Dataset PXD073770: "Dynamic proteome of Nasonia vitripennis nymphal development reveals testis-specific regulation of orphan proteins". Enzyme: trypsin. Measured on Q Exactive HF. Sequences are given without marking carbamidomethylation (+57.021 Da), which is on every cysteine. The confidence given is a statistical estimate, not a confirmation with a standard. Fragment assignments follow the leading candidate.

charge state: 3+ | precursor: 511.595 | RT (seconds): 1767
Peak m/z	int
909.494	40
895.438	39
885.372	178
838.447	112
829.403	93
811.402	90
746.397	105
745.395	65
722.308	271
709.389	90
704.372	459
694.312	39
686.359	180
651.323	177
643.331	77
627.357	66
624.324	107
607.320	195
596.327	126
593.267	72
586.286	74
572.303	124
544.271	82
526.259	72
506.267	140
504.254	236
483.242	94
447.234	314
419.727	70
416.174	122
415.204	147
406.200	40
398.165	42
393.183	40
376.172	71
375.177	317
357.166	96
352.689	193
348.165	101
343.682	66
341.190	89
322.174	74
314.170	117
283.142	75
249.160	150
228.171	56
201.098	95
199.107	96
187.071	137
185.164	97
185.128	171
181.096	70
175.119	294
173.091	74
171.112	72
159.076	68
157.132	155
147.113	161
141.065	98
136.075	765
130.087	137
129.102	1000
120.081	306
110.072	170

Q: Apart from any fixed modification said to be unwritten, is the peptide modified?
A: Yes. To report: dioxidation on W12.

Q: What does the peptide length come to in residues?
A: Number of residues: 13.

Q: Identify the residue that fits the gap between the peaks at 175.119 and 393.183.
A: Gap: 218.064 | Match: tryptophan (W) with dioxidation | Residue mass: 218.069

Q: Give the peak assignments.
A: {"159.076": "a(2)", "175.119": "y(1)", "187.071": "b(2)", "199.107": "b(4)-NH3(2+)", "343.682": "y(5)-H2O(2+)", "352.689": "y(5)(2+)", "375.177": "y(2)-H2O", "393.183": "y(2)", "406.200": "b(8)-H2O(2+)", "415.204": "b(8)(2+)", "416.174": "int. GDKD", "506.267": "y(3)", "586.286": "b(6)", "607.320": "y(4)", "624.324": "y(10)(2+)", "686.359": "y(5)-H2O", "704.372": "y(5)", "811.402": "b(8)-H2O", "829.403": "b(8)"}

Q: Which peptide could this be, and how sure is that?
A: ADVKGDKDPTLW(diox)R
Match confidence: 0.90

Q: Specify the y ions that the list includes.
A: y1, y2, y3, y4, y5 and y10.